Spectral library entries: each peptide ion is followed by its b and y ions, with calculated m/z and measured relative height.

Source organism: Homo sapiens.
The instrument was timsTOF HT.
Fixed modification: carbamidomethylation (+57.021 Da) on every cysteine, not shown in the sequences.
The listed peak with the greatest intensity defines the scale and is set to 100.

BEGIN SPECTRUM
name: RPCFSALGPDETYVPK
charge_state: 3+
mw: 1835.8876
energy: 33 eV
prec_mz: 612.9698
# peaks
244.166:45 [y2], 474.737:29 [y8++], 503.248:100 [y9++], 551.261:52 [b10++], 648.292:58 [b5],
719.329:68 [b6], 736.388:15 [y6], 792.374:26 [y14++], 832.413:51 [b7], 851.415:17 [y7],
889.435:36 [b8], 1005.489:28 [y9], 1101.515:9 [b10]
END SPECTRUM

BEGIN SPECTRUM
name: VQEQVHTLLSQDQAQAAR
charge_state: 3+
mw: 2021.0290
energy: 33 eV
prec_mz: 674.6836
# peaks
223.130:5 [y4++], 228.134:43 [b2], 246.156:26 [y2], 317.193:69 [y3], 322.677:23 [y6++],
357.177:45 [b3], 361.185:32 [b6++], 380.191:26 [y7++], 411.709:55 [b7++], 444.220:10 [y8++],
445.252:100 [y4], 468.251:34 [b8++], 485.235:23 [b4], 487.736:35 [y9++], 516.289:98 [y5],
524.793:20 [b9++], 544.278:19 [y10++], 568.309:16 [b10++], 584.304:18 [b5], 600.820:30 [y11++],
632.338:20 [b11++], 644.347:56 [y6], 651.344:11 [y12++], 689.852:21 [b12++], 719.873:37 [y13++],
721.363:12 [b6], 753.881:19 [b13++], 759.374:54 [y7], 769.408:19 [y14++], 789.400:17 [b14++],
822.410:17 [b7], 833.437:51 [y15++], 853.429:11 [b15++], 887.433:45 [y8], 888.947:57 [b16++],
897.958:22 [y16++], 924.466:31 [b17++], 935.495:6 [b8], 961.988:13 [y17++], 974.465:52 [y9],
1048.579:63 [b9], 1087.549:32 [y10], 1135.611:23 [b10], 1200.633:10 [y11], 1263.669:8 [b11],
1301.681:13 [y12], 1378.696:10 [b12], 1438.740:14 [y13]
END SPECTRUM

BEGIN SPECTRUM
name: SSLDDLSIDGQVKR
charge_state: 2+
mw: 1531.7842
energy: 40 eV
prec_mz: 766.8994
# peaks
303.214:42 [y2], 402.282:19 [y3], 518.209:41 [b5], 587.362:57 [y5], 631.293:39 [b6],
702.389:96 [y6], 815.473:27 [y7], 902.505:100 [y8], 1015.589:59 [y9]
END SPECTRUM

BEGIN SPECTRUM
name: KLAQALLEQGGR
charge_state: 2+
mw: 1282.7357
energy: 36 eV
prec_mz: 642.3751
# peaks
242.186:56 [b2], 289.162:49 [y3], 313.223:27 [b3], 417.220:88 [y4], 441.282:66 [b4],
546.263:75 [y5], 625.403:55 [b6], 659.347:63 [y6], 738.487:100 [b7], 772.431:27 [y7],
843.468:41 [y8], 867.530:31 [b8], 971.527:54 [y9], 1042.564:27 [y10], 1155.648:39 [y11]
END SPECTRUM

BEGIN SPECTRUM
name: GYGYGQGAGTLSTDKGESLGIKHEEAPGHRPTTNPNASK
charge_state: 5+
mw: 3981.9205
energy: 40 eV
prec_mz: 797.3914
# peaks
221.092:100 [b2], 234.145:39 [y2], 278.114:41 [b3], 305.182:48 [y3], 626.257:65 [b6],
788.895:75 [y15++], 853.416:37 [y16++], 921.929:49 [b19++], 921.946:74 [y17++], 929.469:22 [y9],
1071.029:34 [b22++], 1071.046:33 [y20++], 1222.629:52 [y11]
END SPECTRUM